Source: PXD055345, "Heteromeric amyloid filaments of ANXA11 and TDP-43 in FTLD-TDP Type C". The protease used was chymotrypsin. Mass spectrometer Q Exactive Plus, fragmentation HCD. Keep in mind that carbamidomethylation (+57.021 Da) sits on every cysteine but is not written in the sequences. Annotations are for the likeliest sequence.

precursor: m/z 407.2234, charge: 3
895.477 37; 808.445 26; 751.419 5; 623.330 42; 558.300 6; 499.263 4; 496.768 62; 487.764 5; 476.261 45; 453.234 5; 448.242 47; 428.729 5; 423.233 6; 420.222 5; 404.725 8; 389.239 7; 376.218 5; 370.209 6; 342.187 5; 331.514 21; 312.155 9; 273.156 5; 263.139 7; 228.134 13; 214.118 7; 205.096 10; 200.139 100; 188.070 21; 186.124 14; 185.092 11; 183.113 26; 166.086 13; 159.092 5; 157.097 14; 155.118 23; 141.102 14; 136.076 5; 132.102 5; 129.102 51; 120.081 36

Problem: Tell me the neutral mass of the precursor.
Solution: From (m/z − 1.00728) × 3 we get 1218.648 Da.

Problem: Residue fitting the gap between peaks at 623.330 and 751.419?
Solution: The gap is 128.089, which matches lysine (K), residue mass 128.095.

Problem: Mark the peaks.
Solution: imm F 120.081 | internal-PS-CO 157.097 | y1 166.086 | internal-PS 185.092 | internal-GK 186.124 | a2 200.139 | y2-H2O 205.096 | b2 228.134 | internal-SGK 273.156 | y9 3+ 331.514 | internal-PSGK 370.209 | y6 2+ 376.218 | y7 2+ 404.725 | internal-SGKF 420.222 | y8 2+ 448.242 | y4 476.261 | y9-H2O 2+ 487.764 | y9 2+ 496.768 | y5 623.330 | y6 751.419 | y7 808.445 | y8 895.477

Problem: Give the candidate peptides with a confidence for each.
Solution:
* NLPSGKFPRGF | firm